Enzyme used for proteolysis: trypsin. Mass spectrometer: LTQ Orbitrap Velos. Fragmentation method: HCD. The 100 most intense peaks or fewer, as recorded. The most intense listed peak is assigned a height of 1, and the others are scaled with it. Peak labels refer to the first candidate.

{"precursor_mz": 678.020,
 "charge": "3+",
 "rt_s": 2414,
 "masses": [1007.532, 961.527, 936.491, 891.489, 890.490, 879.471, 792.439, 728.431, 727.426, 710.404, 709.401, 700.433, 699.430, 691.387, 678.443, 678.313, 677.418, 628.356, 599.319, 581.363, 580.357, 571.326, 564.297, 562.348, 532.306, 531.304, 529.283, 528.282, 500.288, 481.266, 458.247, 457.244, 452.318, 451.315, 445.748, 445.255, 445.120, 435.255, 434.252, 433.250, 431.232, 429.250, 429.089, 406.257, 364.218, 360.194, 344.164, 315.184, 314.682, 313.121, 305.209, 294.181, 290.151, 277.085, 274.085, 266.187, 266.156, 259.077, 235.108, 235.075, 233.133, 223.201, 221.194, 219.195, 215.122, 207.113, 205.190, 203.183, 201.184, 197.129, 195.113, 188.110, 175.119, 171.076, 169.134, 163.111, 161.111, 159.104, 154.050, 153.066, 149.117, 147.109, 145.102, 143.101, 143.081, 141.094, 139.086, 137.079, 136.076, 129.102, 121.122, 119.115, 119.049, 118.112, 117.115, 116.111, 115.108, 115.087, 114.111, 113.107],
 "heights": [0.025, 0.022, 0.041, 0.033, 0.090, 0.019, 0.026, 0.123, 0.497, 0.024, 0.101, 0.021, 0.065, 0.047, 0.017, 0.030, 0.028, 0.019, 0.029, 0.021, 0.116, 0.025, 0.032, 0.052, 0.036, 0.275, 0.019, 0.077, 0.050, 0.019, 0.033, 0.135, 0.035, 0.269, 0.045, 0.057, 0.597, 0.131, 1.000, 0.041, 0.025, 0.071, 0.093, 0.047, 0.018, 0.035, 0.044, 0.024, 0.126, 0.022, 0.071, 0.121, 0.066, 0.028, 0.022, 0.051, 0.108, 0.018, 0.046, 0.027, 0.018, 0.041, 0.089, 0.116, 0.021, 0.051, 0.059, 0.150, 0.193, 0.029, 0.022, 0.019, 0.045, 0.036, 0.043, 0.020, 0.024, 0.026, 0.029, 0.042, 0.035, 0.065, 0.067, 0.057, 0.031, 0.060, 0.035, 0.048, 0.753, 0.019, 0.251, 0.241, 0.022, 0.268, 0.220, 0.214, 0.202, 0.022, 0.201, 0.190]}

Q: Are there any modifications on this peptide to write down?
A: Yes - an iTRAQ 8-plex tag on the N-terminus, oxidation on M10 and an iTRAQ 8-plex tag on K13.

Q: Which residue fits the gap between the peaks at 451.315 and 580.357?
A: Peak-to-peak difference 129.042; matches glutamate (E), residue mass 129.043.

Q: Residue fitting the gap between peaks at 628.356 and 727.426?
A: The observed gap, 99.070, agrees with the residue mass of valine (V), 99.068.

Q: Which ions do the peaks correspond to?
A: 451.32 is y1, 580.36 is y2, 709.40 is y3, 434.25 is b1, 531.30 is b2, 628.36 is b3, 727.43 is b4, 890.49 is b5, 961.53 is b6, 562.35 is y2-H2O, 691.39 is y3-H2O, 792.44 is y4-CH4SO, 879.47 is y5-CH4SO, 936.49 is y6-CH4SO, 1007.53 is y7-CH4SO, 406.26 is a1, 699.43 is a4, 115.09 is internal AA-CO, 143.08 is internal AA, 169.13 is internal PV-CO, 195.11 is internal PP, 197.13 is internal PV, 207.11 is internal YA-CO, 235.08 is internal SM(ox), 235.11 is internal YA, 259.08 is internal M(ox)E-H2O, 277.09 is internal M(ox)E, 294.18 is internal PPV, 360.19 is internal PVY, 431.23 is internal PVYA, 457.24 is internal PPVY, 528.28 is internal PPVYA, 599.32 is internal PPVYAA, 136.08 is imm(Y), 305.21 is whole tag, 113.11 is reporter ion, 114.11 is reporter ion, 115.11 is reporter ion, 116.11 is reporter ion, 117.12 is reporter ion, 118.11 is reporter ion, 119.12 is reporter ion, 121.12 is reporter ion, 137.08 is imm(Y) 13C, 435.26 is b1 13C, 452.32 is y1 13C, 458.25 is internal PPVY 13C, 529.28 is internal PPVYA 13C, 532.31 is b2 13C, 581.36 is y2 13C, 700.43 is a4 13C, 710.40 is y3 13C, 728.43 is b4 13C, 891.49 is b5 13C

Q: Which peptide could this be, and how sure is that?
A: (itraq8)-EPPVYAAGSM(ox)EEK(itraq8) [confident, 99%]

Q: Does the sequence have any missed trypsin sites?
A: Missed sites: 0.

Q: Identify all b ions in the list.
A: b1, b2, b3, b4, b5 and b6.